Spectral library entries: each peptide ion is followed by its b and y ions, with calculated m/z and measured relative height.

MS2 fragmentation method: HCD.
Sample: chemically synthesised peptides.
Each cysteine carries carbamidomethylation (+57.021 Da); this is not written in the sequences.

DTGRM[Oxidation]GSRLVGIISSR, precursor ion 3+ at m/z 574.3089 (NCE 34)
• 175.119 → 100 y1
• 217.082 → 19 b2
• 262.151 → 7 y2
• 349.183 → 15 y3
• 430.204 → 9 b4
• 439.201 → 13 b8++
• 462.267 → 28 y4
• 495.743 → 2 b9++
• 500.817 → 7 y9++
• 572.844 → 39 y11++
• 630.330 → 12 b12++
• 632.373 → 56 y6
• 646.361 → 10 y12++
• 686.872 → 8 b13++
• 730.388 → 10 b14++
• 731.441 → 12 y7
• 773.904 → 6 b15++
• 844.525 → 13 y8

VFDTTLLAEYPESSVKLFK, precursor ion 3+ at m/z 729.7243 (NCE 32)
• 147.113 → 8 y1
• 247.144 → 26 b2
• 294.181 → 11 y2
• 362.171 → 12 b3
• 407.265 → 9 y3
• 463.219 → 5 b4
• 517.798 → 47 y9++
• 535.360 → 12 y4
• 564.266 → 2 b5
• 599.329 → 13 y10++
• 634.429 → 3 y5
• 677.350 → 5 b6
• 699.369 → 9 y12++
• 721.461 → 3 y6
• 755.911 → 8 y13++
• 790.435 → 4 b7
• 808.493 → 15 y7
• 812.453 → 7 y14++
• 861.472 → 4 b8
• 862.977 → 2 y15++
• 937.535 → 8 y8
• 971.014 → 6 y17++
• 1034.588 → 100 y9
• 1044.549 → 2 y18++
• 1197.651 → 28 y10
• 1326.694 → 20 y11
• 1397.731 → 28 y12
• 1510.815 → 10 y13

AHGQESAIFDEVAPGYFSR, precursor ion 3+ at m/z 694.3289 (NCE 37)
• 175.119 → 11 y1
• 209.103 → 10 b2
• 262.151 → 4 y2
• 266.125 → 3 b3
• 341.151 → 4 b7++
• 363.682 → 23 y6++
• 394.183 → 6 b4
• 397.693 → 3 b8++
• 399.201 → 1 y7++
• 409.219 → 6 y3
• 471.227 → 1 b9++
• 523.226 → 9 b5
• 572.283 → 8 y4
• 610.258 → 6 b6
• 629.304 → 27 y5
• 681.295 → 45 b7
• 726.357 → 100 y6
• 794.379 → 40 b8
• 797.394 → 48 y7
• 896.462 → 16 y8
• 941.448 → 8 b9
• 1025.505 → 6 y9
• 1056.474 → 13 b10
• 1140.532 → 6 y10
• 1185.517 → 14 b11
• 1287.600 → 2 y11